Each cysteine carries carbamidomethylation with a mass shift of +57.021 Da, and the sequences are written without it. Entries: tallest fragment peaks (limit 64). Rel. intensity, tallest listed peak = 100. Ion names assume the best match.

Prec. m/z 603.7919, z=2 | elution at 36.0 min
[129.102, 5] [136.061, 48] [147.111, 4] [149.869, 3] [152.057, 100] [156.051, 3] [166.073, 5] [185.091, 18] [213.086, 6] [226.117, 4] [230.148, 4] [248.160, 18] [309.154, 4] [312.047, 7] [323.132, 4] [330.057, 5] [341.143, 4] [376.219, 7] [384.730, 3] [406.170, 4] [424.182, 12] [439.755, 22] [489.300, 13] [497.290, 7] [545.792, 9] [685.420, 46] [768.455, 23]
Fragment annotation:
y1-H2O 129.102
y1 147.111
a2 185.091
b2 213.086
internal-PQ 226.117
y2-H2O 230.148
y2 248.160
b3-H2O 323.132
b3 341.143
y3 376.219
y7-H3PO4++ 384.730
b4-H3PO4 424.182
y4 489.300
y9-H3PO4++ 497.290
y6 685.420
y7-H3PO4 768.455
What it could be: {"DPQT[Phospho]PVLQTK": "99%"}
Modified residues: phosphorylation on T4
Theoretical neutral mass: 1205.5693 Da
Share of listed intensity explained: 46%
Backbone bonds with an ion: 7 of 9
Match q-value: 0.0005
Protein's organism: Homo sapiens
Measured neutral mass: 1205.569 Da
Residues the ladder does not order: D1-P2, P5-V6

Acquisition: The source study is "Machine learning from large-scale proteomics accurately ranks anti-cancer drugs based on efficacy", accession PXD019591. The sample material stems from Homo sapiens. Experimental condition: material: cancer cell line. Proteins were proteolysed with trypsin. Acquired on Q Exactive Plus.